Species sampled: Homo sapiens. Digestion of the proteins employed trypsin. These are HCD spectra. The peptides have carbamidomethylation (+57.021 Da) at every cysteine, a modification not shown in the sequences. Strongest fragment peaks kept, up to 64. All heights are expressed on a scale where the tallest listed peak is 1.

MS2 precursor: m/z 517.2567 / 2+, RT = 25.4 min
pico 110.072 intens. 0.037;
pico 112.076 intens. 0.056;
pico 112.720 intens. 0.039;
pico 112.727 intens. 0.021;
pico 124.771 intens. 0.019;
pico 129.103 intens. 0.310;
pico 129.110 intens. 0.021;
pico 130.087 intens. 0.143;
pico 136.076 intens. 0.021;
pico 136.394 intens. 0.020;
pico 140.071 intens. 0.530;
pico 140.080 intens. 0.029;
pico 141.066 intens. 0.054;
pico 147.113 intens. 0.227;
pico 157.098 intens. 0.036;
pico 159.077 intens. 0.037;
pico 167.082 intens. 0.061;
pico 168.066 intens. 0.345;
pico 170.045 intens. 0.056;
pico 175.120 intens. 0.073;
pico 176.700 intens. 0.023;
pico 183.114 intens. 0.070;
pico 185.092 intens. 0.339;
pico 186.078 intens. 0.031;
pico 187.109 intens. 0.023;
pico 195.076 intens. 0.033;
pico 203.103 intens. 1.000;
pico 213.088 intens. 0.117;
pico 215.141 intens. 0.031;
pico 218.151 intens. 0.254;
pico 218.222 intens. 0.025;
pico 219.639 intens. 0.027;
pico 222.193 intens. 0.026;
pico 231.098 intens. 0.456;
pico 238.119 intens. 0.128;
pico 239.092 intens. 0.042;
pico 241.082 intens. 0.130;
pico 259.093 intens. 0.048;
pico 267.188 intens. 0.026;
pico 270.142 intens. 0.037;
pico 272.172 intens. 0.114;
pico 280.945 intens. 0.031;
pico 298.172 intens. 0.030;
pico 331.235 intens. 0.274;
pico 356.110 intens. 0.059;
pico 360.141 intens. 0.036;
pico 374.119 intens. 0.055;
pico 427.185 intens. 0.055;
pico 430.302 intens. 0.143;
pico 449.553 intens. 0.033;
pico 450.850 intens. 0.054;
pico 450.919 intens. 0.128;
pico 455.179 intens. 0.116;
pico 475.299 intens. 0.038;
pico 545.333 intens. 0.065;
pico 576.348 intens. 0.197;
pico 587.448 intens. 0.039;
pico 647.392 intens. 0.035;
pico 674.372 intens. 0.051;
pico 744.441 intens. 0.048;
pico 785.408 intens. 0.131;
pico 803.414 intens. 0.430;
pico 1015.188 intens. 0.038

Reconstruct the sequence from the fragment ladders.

At charge 2+, a precursor m/z of 517.2567 gives a neutral mass of 1032.499 Da.

y ladder as read from the C-terminus, with water plus a proton (19.018) as the base:
y1 147.113: +128.095 = K
y2 218.151: +71.038 = A
y3 331.235: +113.084 = L/I
y4 430.302: +99.067 = V
y5 545.333: +115.031 = D
y6 674.372: +129.039 = E
y7 803.414: +129.042 = a mass that would fit E
Whole peptide (MH+) minus the last y ion: 230.09 = perhaps E + T, or M + V (order unknown)

Reading from the N-terminal end, the b series starts at a proton (1.007):
b2 231.098: +230.091 = perhaps E + T, or M + V (order unknown)
b3 360.141: +129.043 = a mass that would fit E

Combined: (230.091 Da)(129.043 Da)EDVLAK. These steps give only the mass of each gap. Mass does not tell L from I, so L stands for either.

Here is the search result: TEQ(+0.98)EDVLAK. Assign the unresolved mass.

230.091 Da is TE, whose residues add up to 230.090.
129.043 Da is Q(+0.98), whose residues add up to 129.043.
The peptide's calculated mass is 1032.498 Da.

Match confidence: 99%
Peak identities:
ion	m/z
y1-H2O	129.103
y1-NH3	130.087
y1	147.113
a2	203.103
b2-H2O	213.088
y2	218.151
b2	231.098
int EQ(+0.98)-H2O	241.082
int EQ(+0.98)	259.093
y3	331.235
int Q(+0.98)ED-H2O	356.110
b3	360.141
int Q(+0.98)ED	374.119
y4	430.302
y5	545.333
y6	674.372
y7-H2O	785.408
y7	803.414